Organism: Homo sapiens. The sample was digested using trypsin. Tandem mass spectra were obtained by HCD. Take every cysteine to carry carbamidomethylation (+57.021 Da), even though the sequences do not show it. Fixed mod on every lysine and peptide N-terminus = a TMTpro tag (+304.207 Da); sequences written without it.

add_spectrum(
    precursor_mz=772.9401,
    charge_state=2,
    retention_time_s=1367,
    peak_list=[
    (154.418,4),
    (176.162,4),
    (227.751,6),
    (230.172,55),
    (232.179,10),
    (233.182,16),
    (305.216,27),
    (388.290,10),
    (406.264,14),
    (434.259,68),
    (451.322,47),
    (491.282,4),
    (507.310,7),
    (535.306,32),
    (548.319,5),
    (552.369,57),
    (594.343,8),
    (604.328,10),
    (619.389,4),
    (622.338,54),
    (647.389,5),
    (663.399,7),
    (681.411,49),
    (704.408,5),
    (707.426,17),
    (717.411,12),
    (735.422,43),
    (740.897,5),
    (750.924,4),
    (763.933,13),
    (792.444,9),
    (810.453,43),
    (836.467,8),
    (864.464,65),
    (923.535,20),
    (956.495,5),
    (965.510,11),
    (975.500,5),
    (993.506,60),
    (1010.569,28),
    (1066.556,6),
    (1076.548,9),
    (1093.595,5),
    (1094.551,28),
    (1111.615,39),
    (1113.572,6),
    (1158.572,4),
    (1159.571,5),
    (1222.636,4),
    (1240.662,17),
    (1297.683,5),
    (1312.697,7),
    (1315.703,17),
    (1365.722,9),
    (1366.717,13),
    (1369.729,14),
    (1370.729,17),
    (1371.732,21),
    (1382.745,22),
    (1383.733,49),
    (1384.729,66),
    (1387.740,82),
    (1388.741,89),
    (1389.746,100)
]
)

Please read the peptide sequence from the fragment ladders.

Neutral mass 1543.866 Da (precursor m/z 772.9401, 2+).

For the y series, read from the C-terminus and start from water plus a proton (19.018):
y1 451.322: +432.304 = K(+304.21)
y2 552.369: +101.047 = T
y3 681.411: +129.042 = E
y4 810.453: +129.042 = E
y5 923.535: +113.082 = L/I
y6 1010.569: +87.034 = S
y7 1111.615: +101.046 = T
Whole peptide (MH+) minus the last y ion: 433.26 = E with the terminal +304.21

b fragments, read from the N-terminus, starting with one proton (1.007):
b1 434.259: +433.252 = E with the terminal +304.21
b2 535.306: +101.047 = T
b3 622.338: +87.032 = S
b4 735.422: +113.084 = L/I
b5 864.464: +129.042 = E
b6 993.506: +129.042 = E
b7 1094.551: +101.045 = T
Step from the last b ion to MH+ less water: 432.31 = K(+304.21)

Peptide: ETSLEETK | calculated mass: 1543.859 Da. The steps do not tell L from I, so the letters chosen there are not shown by the ladders.

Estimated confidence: almost certain, 99%
Peak assignments: y1 at 451.322 | y2 at 552.369 | y3 at 681.411 | y4 at 810.453 | y5 at 923.535 | y6 at 1010.569 | y7 at 1111.615 | b1 at 434.259 | b2 at 535.306 | b3 at 622.338 | b4 at 735.422 | b5 at 864.464 | b6 at 993.506 | b7 at 1094.551 | y3-H2O at 663.399 | y4-H2O at 792.444 | b3-H2O at 604.328 | b4-H2O at 717.411 | b6-H2O at 975.500 | b7-H2O at 1076.548 | a1 at 406.264 | a2 at 507.310 | a3 at 594.343 | a4 at 707.426 | a5 at 836.467 | a6 at 965.510 | a7 at 1066.556 | precursor-H2O^2 at 763.933 | tag ion at 305.216